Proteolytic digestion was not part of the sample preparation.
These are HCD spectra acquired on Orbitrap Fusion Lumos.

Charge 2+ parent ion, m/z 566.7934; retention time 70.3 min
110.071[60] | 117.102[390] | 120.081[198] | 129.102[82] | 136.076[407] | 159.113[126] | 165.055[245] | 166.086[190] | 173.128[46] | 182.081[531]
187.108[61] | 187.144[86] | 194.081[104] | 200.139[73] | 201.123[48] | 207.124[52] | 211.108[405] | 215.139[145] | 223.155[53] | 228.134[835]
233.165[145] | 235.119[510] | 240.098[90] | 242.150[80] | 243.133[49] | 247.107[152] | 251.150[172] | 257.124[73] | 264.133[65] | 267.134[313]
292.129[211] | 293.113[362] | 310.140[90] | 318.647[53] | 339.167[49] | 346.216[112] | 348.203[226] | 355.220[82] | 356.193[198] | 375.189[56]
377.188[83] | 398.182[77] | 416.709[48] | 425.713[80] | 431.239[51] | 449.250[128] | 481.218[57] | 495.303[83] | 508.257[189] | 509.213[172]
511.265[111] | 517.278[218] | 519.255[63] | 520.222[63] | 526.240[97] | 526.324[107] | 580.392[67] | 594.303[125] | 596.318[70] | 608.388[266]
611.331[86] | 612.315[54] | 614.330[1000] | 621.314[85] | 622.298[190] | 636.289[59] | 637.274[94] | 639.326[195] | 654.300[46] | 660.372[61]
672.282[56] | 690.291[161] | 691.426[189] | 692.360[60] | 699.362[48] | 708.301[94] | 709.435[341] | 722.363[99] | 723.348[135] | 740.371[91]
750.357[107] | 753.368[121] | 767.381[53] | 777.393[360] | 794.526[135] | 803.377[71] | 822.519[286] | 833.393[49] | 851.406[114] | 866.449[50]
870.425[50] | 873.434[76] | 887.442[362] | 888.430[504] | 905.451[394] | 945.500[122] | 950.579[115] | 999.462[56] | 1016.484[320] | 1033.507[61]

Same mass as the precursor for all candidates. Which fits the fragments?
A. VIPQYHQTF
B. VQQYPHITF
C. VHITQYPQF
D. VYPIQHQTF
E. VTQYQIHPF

Best fit: B

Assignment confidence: 99%
Fragment matches: 110.071 imm(H); 120.081 imm(F); 136.076 imm(Y); 166.086 y1; 187.144 int. IT-CO; 200.139 a2; 207.124 int. PH-CO; 211.108 b2-NH3; 215.139 int. IT; 223.155 int. HI-CO; 228.134 b2; 235.119 int. PH; 251.150 int. HI; 257.124 int. QQ; 264.133 int. QY-CO; 267.134 y2; 292.129 int. QY; 339.167 b3-NH3; 348.203 int. PHI; 356.193 b3; 377.188 b6++; 398.182 int. YPH; 449.250 int. PHIT; 508.257 y8-H2O++; 511.265 int. YPHI; 517.278 y4; 519.255 b4; 526.240 int. QYPH; 596.318 y5-H2O; 614.330 y5; 753.368 b6; 777.393 y6; 866.449 b7; 887.442 y7-H2O; 888.430 y7-NH3; 905.451 y7; 1016.484 y8-NH3; 1033.507 y8
Likely also present: RQPLITLQY, 2+, precursor 566.33. Ions: 182.081 y1; 310.140 y2; 495.303 b4; 608.388 b5; 709.435 b6; 822.519 b7; 950.579 b8